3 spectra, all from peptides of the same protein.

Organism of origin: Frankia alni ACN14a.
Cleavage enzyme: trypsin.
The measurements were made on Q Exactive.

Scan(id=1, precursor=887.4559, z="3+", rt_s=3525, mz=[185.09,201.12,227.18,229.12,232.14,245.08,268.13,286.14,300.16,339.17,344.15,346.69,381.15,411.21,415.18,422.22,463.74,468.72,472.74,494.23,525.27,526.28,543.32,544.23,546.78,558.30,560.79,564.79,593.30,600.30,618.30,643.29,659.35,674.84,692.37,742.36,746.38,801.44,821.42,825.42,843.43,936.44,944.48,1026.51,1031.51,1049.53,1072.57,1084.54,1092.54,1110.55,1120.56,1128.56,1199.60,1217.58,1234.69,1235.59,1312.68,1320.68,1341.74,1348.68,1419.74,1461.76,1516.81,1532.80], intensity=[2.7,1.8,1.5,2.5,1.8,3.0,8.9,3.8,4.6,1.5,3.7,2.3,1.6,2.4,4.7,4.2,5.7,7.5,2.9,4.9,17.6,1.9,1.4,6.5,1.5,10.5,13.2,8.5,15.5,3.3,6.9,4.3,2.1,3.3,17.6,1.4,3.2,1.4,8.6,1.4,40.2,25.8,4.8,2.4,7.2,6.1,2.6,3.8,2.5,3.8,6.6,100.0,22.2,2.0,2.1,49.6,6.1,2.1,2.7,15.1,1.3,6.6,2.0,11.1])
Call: HGADIVVEDLADLLAPSTPSTPSAAGR
Confidence: 99%
Close rivals: nothing close
Peak annotations:
185.09: internal PS
201.12: internal DI-CO
227.18: internal LL
229.12: internal DI
232.14: y2+
245.08: internal ED
268.13: internal PST-H2O
286.14: internal PST
300.16: internal ADI
344.15: internal VED
346.69: b7++
411.21: b8++
415.18: internal DLAD
422.22: y9++
463.74: y10-H2O++
468.72: b9++
472.74: y10++
494.23: b5+
525.27: b10++
558.30: y6+
560.79: b11++
564.79: y12++
593.30: b6+
600.30: y13++
618.30: b12++
659.35: y7+
674.84: b13++
692.37: b7+
746.38: y8+
821.42: b8+
825.42: y9-H2O+
843.43: y9+
936.44: b9+
944.48: y10+
1031.51: y11+
1049.53: b10+
1110.55: y12-H2O+
1120.56: b11+
1128.56: y12+
1199.60: y13+
1217.58: b12-H2O+
1235.59: b12+
1312.68: y14+
1320.68: a13+
1348.68: b13+
1461.76: b14+
1532.80: b15+

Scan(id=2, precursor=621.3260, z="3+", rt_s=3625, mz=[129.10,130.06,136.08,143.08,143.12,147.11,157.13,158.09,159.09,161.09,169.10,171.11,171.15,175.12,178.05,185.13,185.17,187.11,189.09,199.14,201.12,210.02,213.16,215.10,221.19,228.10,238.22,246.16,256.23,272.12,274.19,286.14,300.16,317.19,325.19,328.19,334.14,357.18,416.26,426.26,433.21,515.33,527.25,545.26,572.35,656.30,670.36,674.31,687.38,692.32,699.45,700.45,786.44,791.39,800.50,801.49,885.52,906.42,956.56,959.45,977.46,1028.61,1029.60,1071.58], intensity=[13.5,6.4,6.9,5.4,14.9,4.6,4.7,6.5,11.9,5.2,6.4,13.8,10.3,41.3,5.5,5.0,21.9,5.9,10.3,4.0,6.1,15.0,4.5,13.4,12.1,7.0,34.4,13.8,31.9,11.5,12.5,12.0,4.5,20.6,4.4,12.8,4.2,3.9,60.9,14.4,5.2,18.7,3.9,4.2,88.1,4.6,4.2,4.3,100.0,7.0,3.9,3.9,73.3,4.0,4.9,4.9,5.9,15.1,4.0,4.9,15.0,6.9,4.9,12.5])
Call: STGLDAFVDAVVDGVVAAR
Confidence: 99%
Close rivals: nothing close
Peak annotations:
143.08: internal AA
143.12: internal GL-CO
158.09: y1-NH3+
161.09: a2+
171.11: internal GL
171.15: internal VV-CO
175.12: y1+
187.11: internal VD-CO
189.09: b2+
199.14: internal VV
215.10: internal VD
228.10: b3-H2O+
246.16: y2+
272.12: internal VDG
286.14: internal GLD
300.16: internal LDA
317.19: y3+
334.14: internal DAF
357.18: internal GLDA
416.26: y4+
433.21: internal DAFV
515.33: y5+
527.25: b6-H2O+
545.26: b6+
572.35: y6+
670.36: y7-NH3+
674.31: b7-H2O+
687.38: y7+
692.32: b7+
786.44: y8+
791.39: b8+
885.52: y9+
906.42: b9+
956.56: y10+
959.45: b10-H2O+
977.46: b10+
1071.58: y11+

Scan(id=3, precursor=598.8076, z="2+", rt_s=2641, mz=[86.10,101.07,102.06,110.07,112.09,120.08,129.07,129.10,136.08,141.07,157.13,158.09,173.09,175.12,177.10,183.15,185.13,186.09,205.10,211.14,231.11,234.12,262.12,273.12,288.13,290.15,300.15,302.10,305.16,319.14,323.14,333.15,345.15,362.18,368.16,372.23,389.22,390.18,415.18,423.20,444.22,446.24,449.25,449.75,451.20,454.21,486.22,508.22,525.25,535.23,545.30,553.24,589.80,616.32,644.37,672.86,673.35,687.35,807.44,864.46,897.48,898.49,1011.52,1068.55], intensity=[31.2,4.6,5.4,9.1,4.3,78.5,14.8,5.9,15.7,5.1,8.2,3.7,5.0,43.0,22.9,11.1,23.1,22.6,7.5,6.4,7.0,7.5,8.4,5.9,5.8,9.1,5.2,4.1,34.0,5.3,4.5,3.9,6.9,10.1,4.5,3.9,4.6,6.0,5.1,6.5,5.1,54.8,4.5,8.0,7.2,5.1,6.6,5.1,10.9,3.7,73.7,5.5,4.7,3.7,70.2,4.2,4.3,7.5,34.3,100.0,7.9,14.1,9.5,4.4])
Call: AGGFGYVVGVDR
Confidence: 99%
Close rivals: nothing close
Peak annotations:
101.07: a2+
112.09: immonium R-NH3
120.08: immonium F
129.07: b2+
136.08: immonium Y
158.09: a3+
175.12: y1+
177.10: internal GF-CO
186.09: b3+
205.10: internal GF
262.12: internal GGF
273.12: y2-NH3+
290.15: y2+
305.16: a4+
319.14: internal GGFG
333.15: b4+
362.18: a5+
368.16: internal FGY
389.22: y3+
390.18: b5+
446.24: y4+
525.25: a6+
535.23: b6-H2O+
545.30: y5+
553.24: b6+
589.80: precursor-H2O++
644.37: y6+
807.44: y7+
864.46: y8+
1011.52: y9+
1068.55: y10+

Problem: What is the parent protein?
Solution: Beta-phosphoglucomutase (pgcM, Q0RBC9).

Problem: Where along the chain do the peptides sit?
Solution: STGLDAFVDAVVDGVVAAR (151-169), AGGFGYVVGVDR (210-221), HGADIVVEDLADLLAPSTPSTPSAAGR (233-259).

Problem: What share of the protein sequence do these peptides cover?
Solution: Coverage by residue: 58 of 262 (22%).